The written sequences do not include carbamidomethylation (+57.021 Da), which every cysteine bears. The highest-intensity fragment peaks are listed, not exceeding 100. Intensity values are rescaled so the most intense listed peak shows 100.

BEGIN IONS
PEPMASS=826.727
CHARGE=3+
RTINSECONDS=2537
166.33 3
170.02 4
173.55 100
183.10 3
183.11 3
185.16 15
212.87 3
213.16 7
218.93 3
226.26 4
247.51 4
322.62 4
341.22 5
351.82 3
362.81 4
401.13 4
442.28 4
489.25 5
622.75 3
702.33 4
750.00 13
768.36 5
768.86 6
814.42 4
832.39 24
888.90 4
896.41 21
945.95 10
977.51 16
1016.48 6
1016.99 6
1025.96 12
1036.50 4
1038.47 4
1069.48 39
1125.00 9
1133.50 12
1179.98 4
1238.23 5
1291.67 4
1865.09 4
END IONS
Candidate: LVQSCVQGAVGMLRDQNESCAR
Probability correct: 90%
Modified residues: only the fixed ones; Chemical formula: C98H168N34O35S3; Matched intensity: 42%; Bond coverage: 7 of 21; From protein: E3 ubiquitin-protein ligase RNF213 (Rnf213, E9Q555); Precursor neutral mass: 2477.159 Da
Annotation: 185.16 is a2; 213.16 is b2; 341.22 is b3; 768.36 is y13 2+; 768.86 is y13 2+ isotope; 832.39 is y15 2+; 896.41 is y16 2+; 945.95 is y17 2+; 1025.96 is y18 2+; 1069.48 is y19 2+; 1125.00 is y20-NH3 2+; 1133.50 is y20 2+

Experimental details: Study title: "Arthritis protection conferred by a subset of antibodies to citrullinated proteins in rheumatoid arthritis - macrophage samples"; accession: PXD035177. Organism(s): Mus musculus. Experimental condition: material: macrophage protein extract; treatment: LPS stimulation overnight; dose: 500 ng/ml LPS; extract: immunoprecipitation with biotinylated monoclonal antibody. Digestion was done with trypsin. For these measurements the instrument was Orbitrap Fusion Lumos and fragmentation was done by HCD.